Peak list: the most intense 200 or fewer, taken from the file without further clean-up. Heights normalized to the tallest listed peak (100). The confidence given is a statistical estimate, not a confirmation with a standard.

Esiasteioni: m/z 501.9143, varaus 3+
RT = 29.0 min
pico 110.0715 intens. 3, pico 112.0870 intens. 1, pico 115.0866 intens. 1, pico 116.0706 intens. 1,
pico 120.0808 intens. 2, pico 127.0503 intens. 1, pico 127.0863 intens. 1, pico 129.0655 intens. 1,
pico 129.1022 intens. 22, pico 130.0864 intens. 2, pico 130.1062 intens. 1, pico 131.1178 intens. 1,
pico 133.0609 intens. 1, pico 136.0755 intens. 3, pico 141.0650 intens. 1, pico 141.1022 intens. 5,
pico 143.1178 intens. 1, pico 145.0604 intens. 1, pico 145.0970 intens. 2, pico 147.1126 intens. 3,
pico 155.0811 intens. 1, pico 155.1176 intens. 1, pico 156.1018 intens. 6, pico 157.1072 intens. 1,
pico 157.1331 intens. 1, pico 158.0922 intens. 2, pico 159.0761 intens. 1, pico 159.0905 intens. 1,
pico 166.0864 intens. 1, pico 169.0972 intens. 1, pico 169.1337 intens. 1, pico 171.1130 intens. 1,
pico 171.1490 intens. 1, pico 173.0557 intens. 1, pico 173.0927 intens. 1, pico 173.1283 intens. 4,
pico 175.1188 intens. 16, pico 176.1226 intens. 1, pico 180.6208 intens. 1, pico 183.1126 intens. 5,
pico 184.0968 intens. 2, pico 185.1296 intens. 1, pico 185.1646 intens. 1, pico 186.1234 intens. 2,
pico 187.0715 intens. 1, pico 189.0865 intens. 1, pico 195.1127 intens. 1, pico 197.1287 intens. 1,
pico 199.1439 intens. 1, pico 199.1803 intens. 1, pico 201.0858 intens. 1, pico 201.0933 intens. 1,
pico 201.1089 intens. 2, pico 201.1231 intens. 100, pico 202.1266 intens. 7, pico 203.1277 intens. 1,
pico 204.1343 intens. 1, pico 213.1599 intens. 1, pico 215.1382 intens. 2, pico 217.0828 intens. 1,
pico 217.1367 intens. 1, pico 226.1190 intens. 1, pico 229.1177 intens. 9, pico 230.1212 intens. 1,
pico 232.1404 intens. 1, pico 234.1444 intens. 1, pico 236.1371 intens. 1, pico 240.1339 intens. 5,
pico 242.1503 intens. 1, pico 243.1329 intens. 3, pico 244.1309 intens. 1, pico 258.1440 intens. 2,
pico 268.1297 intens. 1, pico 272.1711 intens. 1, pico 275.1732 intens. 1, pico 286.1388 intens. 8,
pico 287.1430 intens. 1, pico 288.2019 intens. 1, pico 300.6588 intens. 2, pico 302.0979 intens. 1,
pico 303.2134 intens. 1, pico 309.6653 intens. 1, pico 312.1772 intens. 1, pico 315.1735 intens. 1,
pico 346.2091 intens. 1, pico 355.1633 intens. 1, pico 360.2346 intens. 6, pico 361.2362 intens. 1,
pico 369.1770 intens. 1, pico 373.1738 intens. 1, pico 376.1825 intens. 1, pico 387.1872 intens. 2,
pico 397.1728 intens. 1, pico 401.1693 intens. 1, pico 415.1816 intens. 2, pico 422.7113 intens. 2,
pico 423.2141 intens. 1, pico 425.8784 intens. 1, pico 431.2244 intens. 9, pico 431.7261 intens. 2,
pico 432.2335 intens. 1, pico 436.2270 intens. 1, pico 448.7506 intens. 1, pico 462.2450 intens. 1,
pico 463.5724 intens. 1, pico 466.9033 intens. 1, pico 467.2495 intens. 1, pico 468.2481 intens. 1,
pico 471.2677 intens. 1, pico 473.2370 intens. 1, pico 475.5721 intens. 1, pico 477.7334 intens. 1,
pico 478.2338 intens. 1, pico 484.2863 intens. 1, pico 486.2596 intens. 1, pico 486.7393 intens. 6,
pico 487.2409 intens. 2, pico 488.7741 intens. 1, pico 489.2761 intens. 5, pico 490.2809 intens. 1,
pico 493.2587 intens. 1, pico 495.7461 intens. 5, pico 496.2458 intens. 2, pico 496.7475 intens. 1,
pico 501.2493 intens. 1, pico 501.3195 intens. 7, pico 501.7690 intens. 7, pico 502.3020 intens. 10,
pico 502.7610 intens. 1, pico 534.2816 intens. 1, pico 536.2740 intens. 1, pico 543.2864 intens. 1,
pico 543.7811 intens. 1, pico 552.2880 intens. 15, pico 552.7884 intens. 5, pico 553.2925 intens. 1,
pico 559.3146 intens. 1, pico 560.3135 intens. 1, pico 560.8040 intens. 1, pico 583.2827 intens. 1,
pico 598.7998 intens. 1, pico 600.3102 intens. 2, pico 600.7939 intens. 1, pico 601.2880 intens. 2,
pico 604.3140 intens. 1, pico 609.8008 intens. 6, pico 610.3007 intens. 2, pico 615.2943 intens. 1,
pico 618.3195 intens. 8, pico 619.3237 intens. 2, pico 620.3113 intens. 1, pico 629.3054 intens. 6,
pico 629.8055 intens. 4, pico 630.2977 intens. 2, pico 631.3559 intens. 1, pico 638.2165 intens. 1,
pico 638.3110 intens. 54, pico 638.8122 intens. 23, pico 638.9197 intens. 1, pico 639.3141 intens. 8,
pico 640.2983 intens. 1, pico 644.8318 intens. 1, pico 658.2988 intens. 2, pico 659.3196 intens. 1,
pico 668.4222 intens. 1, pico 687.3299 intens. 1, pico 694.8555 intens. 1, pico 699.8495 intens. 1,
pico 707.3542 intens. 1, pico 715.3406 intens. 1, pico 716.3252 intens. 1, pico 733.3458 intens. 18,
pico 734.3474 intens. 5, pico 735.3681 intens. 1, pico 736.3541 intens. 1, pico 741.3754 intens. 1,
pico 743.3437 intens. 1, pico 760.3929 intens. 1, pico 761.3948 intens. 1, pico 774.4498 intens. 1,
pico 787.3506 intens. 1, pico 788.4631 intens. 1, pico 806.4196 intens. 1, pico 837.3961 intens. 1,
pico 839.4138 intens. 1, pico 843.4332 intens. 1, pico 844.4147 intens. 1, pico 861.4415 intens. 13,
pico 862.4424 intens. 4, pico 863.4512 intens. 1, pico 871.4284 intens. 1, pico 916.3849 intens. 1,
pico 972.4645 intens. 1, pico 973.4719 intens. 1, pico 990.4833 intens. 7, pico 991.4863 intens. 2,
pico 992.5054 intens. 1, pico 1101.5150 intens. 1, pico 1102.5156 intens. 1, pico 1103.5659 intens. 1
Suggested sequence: DIGDLEKDEEGKR [0.99]
Mods: none | Error: -0.1 ppm | Matched intensity: 72% | From protein: NADPH-dependent FMN reductase (Moth_1770, Q2RHL8) | Residues: 161-173 | Organism: Moorella thermoacetica | Precursor neutral mass: 1502.721 Da
Assigned peaks:
112.0870  Imm-R-NH3
143.1178  internal-IG-CO
145.0604  internal-GD-CO
157.1072  y1-H2O+
158.0922  y1-NH3+
159.0761  internal-EG-CO
171.1130  internal-IG
173.0557  internal-GD
175.1188  y1+
176.1226  y1+ isotope
180.6208  y3++
186.1234  internal-GK
187.0715  internal-EG
201.1231  a2+
202.1266  a2+ isotope
203.1277  a2+ 2nd isotope
215.1382  internal-LE-CO
229.1177  b2+
230.1212  b2+ isotope
236.1371  y4-H2O++
243.1329  internal-LE
244.1309  internal-KD
258.1440  a3+
268.1297  b3-H2O+
286.1388  b3+
287.1430  b3+ isotope
300.6588  y5-H2O++
303.2134  y2+
309.6653  y5++
360.2346  y3+
361.2362  y3+ isotope
373.1738  a4+
401.1693  b4+
415.1816  internal-GDLE
422.7113  y7-NH3++
423.2141  y7-NH3++ isotope
425.8784  y11+++
431.2244  y7++
431.7261  y7++ isotope
463.5724  y12+++
471.2677  y4-H2O+
486.7393  y8-H2O++
487.2409  y8-H2O++ isotope
489.2761  y4+
490.2809  y4+ isotope
495.7461  y8++
496.2458  y8++ isotope
496.7475  y8++ 2nd isotope
543.2864  y9-H2O++
552.2880  y9++
552.7884  y9++ isotope
553.2925  y9++ 2nd isotope
600.3102  y5-H2O+
600.7939  y10-H2O++
601.2880  y5-NH3+
609.8008  y10++
610.3007  y10++ isotope
618.3195  y5+
619.3237  y5+ isotope
629.3054  y11-H2O++
629.8055  y11-H2O++ isotope
638.3110  y11++
638.8122  y11++ isotope
639.3141  y11++ 2nd isotope
694.8555  y12++
715.3406  y6-H2O+
716.3252  y6-NH3+
733.3458  y6+
734.3474  y6+ isotope
843.4332  y7-H2O+
844.4147  y7-NH3+
861.4415  y7+
862.4424  y7+ isotope
863.4512  y7+ 2nd isotope
972.4645  y8-H2O+
973.4719  y8-H2O+ isotope
990.4833  y8+
991.4863  y8+ isotope
1103.5659  y9+

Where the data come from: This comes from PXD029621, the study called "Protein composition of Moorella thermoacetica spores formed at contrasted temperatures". Sample origin: Moorella thermoacetica ATCC 39073. The sample: strain: ATCC 39073; material: spores; treatment: sporulation at 55 °C; medium: meat liver agar; extract: total spore protein extract. For digestion, trypsin was used. Instrument: Exactive Plus; fragmentation: HCD.